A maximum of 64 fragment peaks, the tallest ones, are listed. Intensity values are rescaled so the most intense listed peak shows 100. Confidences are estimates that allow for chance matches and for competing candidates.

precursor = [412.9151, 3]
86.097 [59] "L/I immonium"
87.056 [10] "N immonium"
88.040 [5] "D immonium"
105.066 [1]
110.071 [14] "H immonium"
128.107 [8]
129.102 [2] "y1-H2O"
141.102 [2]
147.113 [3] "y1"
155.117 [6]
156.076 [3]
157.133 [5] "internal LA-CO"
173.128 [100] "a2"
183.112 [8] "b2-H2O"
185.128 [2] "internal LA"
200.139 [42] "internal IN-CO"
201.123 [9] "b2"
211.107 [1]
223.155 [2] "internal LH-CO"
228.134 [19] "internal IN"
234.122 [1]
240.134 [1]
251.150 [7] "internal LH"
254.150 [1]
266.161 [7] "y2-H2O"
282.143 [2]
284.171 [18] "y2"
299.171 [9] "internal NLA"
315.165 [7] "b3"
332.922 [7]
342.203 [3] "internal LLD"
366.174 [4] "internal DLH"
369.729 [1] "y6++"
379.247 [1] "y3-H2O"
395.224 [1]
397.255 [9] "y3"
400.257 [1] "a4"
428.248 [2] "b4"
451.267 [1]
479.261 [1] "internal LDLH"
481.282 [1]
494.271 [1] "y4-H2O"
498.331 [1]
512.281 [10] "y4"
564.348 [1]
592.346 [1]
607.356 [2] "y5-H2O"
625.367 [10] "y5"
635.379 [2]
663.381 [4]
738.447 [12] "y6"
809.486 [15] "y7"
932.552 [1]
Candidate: SINLALLDLHK
How sure: 99%
Modified residues: none; Elemental formula: C56H97N15O16; Theoretical neutral mass: 1235.7238 Da; Error: -0.2 ppm; Matched intensity: 89%; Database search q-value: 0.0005; Protein match: Ferritin (MGC68606, Q6PG53); Residues: 108-118; Species: Xenopus laevis

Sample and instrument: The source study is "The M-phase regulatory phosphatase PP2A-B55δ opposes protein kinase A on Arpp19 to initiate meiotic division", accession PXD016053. The sample derives from Xenopus laevis. Proteins were cut into peptides with trypsin. The experiment used Q Exactive Plus as its mass spectrometer.